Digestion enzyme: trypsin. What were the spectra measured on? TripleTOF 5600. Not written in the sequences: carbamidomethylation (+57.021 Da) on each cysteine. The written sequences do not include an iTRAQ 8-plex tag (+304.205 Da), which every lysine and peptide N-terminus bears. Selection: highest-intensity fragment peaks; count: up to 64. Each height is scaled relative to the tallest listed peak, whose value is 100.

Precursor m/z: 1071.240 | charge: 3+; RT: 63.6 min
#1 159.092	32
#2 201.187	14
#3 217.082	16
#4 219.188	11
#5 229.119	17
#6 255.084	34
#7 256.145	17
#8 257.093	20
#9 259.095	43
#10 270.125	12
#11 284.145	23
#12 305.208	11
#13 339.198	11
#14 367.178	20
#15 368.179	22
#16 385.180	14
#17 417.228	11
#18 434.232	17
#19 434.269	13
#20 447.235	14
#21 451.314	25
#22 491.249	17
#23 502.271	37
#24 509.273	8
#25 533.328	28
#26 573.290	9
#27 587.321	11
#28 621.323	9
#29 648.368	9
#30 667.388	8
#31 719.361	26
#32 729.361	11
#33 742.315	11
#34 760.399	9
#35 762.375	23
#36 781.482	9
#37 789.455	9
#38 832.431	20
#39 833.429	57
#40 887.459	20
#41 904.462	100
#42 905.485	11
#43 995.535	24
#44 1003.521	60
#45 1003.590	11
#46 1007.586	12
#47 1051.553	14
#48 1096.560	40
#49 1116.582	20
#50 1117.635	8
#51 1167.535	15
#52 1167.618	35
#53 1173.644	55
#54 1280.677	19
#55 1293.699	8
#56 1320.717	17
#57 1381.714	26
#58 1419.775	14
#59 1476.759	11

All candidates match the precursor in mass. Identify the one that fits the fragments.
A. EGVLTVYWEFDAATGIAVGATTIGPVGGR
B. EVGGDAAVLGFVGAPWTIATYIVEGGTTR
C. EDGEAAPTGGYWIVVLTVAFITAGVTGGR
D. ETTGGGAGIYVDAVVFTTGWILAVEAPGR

B (EVGGDAAVLGFVGAPWTIATYIVEGGTTR). Ion matches (b and y): 1 for A, 15 for B, 0 for C and 1 for D.

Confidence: almost certain
Explained peaks: 159.092 is Imm-W | 229.119 is int. VE | 434.232 is y4 | 491.249 is y5 | 533.328 is b2 | 719.361 is y7 | 833.429 is b6 | 904.462 is b7 | 995.535 is y9 | 1003.521 is b8 | 1096.560 is y10 | 1167.618 is y11 | 1173.644 is b10 | 1280.677 is y12 | 1320.717 is b11 | 1381.714 is y13 | 1419.775 is b12